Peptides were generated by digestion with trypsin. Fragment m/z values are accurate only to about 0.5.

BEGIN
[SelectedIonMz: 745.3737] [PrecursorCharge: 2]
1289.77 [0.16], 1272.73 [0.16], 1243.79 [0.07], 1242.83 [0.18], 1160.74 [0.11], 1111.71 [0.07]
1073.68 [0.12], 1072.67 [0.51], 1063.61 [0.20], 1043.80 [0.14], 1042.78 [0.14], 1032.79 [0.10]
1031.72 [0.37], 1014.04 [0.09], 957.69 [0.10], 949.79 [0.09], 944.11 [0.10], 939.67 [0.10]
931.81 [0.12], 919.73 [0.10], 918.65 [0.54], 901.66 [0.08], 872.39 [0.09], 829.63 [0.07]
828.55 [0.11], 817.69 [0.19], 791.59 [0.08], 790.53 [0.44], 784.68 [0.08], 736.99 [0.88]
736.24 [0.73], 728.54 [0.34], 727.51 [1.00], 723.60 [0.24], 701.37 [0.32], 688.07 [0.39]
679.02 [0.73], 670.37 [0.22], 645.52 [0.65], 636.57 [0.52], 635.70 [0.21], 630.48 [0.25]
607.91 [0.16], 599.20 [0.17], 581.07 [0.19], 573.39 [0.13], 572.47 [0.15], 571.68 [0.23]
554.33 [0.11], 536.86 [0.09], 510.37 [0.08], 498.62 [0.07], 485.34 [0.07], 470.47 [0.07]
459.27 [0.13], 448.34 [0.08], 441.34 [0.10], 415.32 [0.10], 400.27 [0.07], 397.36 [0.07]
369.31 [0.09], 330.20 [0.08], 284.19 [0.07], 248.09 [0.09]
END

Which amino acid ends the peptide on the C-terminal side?
D, that is, aspartate.

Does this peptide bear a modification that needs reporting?
No reportable modification.

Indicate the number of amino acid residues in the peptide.
It contains 13 residues.

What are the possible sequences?
SIEELKKEDGLND [0.99]

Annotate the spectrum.
y_2 = 248.09; b_3 = 330.20; y_4-H2O = 400.27; b_4-H2O = 441.34; b_4 = 459.27; b_8-H2O²⁺ = 470.47; b_5 = 572.47; y_10²⁺ = 581.07; y_11-H2O²⁺ = 636.57; y_11²⁺ = 645.52; b_12²⁺ = 679.02; parent-H2O²⁺ = 736.24; y_7 = 790.53; y_7 iso1 = 791.59; b_7 = 828.55; b_7 iso1 = 829.63; y_8 = 918.65; y_8 iso1 = 919.73; b_8-H2O = 939.67; b_8 = 957.69; y_9 = 1031.72; y_9 iso1 = 1032.79; b_9 = 1072.67; b_9 iso1 = 1073.68; b_10-H2O = 1111.71; y_10 = 1160.74; b_11 = 1242.83; b_11 iso1 = 1243.79; y_11-NH3 = 1272.73; y_11 = 1289.77

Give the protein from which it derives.
Transcriptional regulator MarR family protein (NWMN_2411, A0A0H3KIV1), residues 140 to 152.

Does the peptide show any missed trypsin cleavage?
missed=2; after K6 and K7.